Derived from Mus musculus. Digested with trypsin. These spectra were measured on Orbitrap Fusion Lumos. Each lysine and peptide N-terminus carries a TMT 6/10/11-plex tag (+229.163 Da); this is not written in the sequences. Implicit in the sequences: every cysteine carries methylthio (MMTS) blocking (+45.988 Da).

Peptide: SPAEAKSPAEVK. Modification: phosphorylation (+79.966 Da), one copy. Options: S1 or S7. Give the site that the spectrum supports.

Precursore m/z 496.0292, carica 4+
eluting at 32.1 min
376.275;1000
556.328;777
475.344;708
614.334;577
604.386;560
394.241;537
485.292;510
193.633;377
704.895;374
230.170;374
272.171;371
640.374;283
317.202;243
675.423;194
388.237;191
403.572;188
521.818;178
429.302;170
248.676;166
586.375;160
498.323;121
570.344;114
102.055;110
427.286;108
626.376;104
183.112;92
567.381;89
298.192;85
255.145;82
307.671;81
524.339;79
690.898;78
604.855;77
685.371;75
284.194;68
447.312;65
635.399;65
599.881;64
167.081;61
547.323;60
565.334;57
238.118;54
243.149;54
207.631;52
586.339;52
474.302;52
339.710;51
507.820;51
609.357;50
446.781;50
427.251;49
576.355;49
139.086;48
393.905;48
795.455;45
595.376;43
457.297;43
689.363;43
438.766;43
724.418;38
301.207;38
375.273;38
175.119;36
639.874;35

The modification is on S7: SPAEAKS[Phospho]PAEVK. b1 at 317.202, b3 at 485.292 and b4 at 614.334 will fit S7 but will not fit S1.

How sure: confident, 99%
Peak identities: 376.275: y1, 556.328: b7-H3PO4++, 475.344: y2, 614.334: b4, 604.386: y3, 485.292: b3, 704.895: b10-H3PO4++, 230.170: whole tag, 640.374: b9-H3PO4++, 317.202: b1, 675.423: y4, 521.818: b6++, 429.302: int(AK), 586.375: y3-H2O, 102.055: imm E, 604.855: b8-H3PO4++, 685.371: b5, 635.399: y8-H3PO4++, 599.881: y7-H3PO4++, 586.339: a4, 457.297: a3, 689.363: b9++